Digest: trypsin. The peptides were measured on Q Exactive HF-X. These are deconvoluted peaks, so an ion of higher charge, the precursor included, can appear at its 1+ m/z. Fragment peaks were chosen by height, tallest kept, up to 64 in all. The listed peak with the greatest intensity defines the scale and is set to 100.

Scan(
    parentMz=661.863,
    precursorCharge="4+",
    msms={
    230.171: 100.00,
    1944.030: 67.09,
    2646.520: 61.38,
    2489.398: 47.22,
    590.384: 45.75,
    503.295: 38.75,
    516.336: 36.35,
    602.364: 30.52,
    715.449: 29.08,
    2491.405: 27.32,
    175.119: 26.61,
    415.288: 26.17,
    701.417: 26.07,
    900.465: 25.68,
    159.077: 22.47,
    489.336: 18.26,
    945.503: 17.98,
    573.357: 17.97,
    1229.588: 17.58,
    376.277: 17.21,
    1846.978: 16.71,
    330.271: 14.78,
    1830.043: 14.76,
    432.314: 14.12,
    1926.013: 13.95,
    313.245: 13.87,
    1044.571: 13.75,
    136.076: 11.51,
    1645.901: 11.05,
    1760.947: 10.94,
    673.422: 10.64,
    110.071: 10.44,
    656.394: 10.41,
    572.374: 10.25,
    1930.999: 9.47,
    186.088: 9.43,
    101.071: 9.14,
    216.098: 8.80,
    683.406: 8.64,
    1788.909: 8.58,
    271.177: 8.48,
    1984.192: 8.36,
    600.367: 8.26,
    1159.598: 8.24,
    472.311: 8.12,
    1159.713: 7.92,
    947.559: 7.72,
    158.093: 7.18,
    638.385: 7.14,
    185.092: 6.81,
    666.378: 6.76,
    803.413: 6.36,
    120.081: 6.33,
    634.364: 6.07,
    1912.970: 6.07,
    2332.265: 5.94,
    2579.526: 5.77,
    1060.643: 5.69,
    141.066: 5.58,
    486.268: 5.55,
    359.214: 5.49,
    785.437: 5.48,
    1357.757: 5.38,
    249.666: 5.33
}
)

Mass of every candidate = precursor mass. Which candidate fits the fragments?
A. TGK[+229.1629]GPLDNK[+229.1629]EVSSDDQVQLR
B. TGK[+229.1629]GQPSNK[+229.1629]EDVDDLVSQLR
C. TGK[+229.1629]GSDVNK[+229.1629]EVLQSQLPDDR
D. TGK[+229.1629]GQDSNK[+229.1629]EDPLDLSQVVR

Option B.

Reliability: very high
Explained peaks:
175.119: y1
503.295: y4
602.364: y5
715.449: y6
945.503: y8
1044.571: y9
1159.598: y10
1645.901: y12
1846.978: y14
1944.030: y15
159.077: b2
516.336: b3
573.357: b4
701.417: b5
158.093: y1-NH3
271.177: y2-NH3
486.268: y4-NH3
1926.013: y15-H2O
141.066: b2-H2O
249.666: b3-H2O^2
683.406: b5-H2O
1912.970: b14-NH3
673.422: a5
472.311: int. GK[+229.1629]G
600.367: int. GK[+229.1629]GQ
656.394: int. PSNK[+229.1629]
785.437: int. PSNK[+229.1629]E
900.465: int. PSNK[+229.1629]ED
101.071: imm(Q)
230.171: whole tag